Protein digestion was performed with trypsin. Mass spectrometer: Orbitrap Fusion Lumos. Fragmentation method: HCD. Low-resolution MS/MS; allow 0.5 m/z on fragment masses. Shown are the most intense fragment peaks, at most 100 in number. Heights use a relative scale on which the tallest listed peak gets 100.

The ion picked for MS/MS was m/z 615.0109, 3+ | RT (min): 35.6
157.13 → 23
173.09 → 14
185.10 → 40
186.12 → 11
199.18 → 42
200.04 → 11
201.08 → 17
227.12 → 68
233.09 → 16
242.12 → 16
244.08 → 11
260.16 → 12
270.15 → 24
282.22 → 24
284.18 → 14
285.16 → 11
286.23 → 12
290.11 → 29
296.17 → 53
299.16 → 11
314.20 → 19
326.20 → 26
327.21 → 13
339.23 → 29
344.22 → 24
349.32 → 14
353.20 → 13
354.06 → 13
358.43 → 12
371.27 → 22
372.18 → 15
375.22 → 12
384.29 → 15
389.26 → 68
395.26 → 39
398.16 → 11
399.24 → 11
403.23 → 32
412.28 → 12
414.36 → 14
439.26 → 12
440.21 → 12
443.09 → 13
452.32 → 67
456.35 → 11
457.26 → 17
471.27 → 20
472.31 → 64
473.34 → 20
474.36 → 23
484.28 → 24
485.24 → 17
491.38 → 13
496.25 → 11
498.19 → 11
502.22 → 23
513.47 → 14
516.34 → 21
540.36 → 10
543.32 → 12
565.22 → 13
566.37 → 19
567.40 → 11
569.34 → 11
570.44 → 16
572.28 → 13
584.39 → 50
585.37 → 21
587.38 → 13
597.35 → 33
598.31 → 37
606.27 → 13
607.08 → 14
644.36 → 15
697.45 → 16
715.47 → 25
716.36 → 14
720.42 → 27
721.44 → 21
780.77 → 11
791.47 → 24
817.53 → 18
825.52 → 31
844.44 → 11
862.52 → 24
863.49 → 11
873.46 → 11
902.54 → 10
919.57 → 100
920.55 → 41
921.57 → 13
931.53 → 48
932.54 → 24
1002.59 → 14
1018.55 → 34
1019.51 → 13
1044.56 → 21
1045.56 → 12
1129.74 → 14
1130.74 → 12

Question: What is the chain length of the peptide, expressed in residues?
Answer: 19 residues.

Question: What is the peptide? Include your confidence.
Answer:
- LSGGVAVIQVGAATETELK: 0.99

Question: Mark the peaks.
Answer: 260.16 -> y2 | 389.26 -> y3 | 720.42 -> y6 | 791.47 -> y7 | 862.52 -> y8 | 919.57 -> y9 | 1018.55 -> y10 | 715.47 -> y14^2 | 201.08 -> b2 | 414.36 -> b5 | 584.39 -> b7 | 697.45 -> b8 | 825.52 -> b9 | 491.38 -> b11^2 | 371.27 -> y3-H2O | 472.31 -> y4-H2O | 844.44 -> y8-H2O | 566.37 -> b7-H2O | 585.37 -> b7 iso1 | 863.49 -> y8 iso1 | 920.55 -> y9 iso1 | 1019.51 -> y10 iso1